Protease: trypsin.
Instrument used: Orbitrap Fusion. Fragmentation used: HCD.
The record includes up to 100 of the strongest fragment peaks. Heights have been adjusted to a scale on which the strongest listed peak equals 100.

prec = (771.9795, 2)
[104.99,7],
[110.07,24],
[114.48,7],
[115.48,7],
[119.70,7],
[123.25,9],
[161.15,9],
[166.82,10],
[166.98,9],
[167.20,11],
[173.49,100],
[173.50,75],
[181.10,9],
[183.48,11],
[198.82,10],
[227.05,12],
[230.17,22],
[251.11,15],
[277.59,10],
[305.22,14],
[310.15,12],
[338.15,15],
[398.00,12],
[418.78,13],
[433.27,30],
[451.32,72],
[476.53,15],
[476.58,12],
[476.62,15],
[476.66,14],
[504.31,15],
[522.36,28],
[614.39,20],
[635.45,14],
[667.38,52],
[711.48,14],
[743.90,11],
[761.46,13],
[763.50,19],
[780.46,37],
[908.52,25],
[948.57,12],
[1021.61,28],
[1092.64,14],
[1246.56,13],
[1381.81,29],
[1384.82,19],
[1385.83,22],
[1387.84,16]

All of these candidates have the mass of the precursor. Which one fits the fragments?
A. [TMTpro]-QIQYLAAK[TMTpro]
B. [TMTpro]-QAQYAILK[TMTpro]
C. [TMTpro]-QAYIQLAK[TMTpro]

C
Match counts for b and y ions: 5 for A, 4 for B and 11 for C.

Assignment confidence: 0.99
Marked peaks:
| m/z | ion |
|---|---|
| 305.22 | cleaved tag |
| 433.27 | b1 |
| 451.32 | y1 |
| 504.31 | b2 |
| 522.36 | y2 |
| 635.45 | y3 |
| 667.38 | b3 |
| 763.50 | y4 |
| 780.46 | b4 |
| 908.52 | b5 |
| 1021.61 | b6 |
| 1092.64 | b7 |